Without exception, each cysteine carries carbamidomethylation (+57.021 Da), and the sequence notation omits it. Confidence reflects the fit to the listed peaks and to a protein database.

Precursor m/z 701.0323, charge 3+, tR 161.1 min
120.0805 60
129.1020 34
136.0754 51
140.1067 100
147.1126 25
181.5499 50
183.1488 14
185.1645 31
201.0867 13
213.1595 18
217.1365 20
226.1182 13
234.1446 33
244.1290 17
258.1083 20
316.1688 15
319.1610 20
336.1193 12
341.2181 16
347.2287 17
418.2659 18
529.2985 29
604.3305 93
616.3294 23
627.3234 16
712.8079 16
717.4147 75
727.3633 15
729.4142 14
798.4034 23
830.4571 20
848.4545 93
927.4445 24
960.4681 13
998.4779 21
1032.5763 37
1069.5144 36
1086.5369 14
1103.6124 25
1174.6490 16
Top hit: IVQAEGEAEAAK(+56.03)MLGEALSK (very likely, 90%)
Modifications: propionylation on K12
Calculated monoisotopic mass: 2100.0773 Da
Explained intensity: 62%
Bond coverage: 14 of 19
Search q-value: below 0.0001
Protein match: Prohibitin-2 (PHB2, Q99623)
Species: Homo sapiens
Observed mass: 2100.075 Da
Assigned peaks: 129.1020 is y(1)-H2O, 147.1126 is y(1), 185.1645 is a(2), 201.0867 is int. AE, 213.1595 is b(2), 234.1446 is y(2), 258.1083 is int. AEG, 316.1688 is int. K(+56.03)M, 341.2181 is b(3), 347.2287 is y(3), 418.2659 is y(4), 529.2985 is y(5)-H2O, 604.3305 is y(6), 627.3234 is b(12)²⁺, 717.4147 is y(7), 727.3633 is b(7), 798.4034 is b(8), 848.4545 is y(8), 927.4445 is b(9), 998.4779 is b(10), 1032.5763 is y(9), 1069.5144 is b(11), 1103.6124 is y(10), 1174.6490 is y(11)

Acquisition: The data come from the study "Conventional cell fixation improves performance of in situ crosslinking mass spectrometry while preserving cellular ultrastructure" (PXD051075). Organisms in this study: Escherichia coli and Homo sapiens. The protease used was trypsin. The fragmentation method was HCD, and the measurements were made on Orbitrap Eclipse.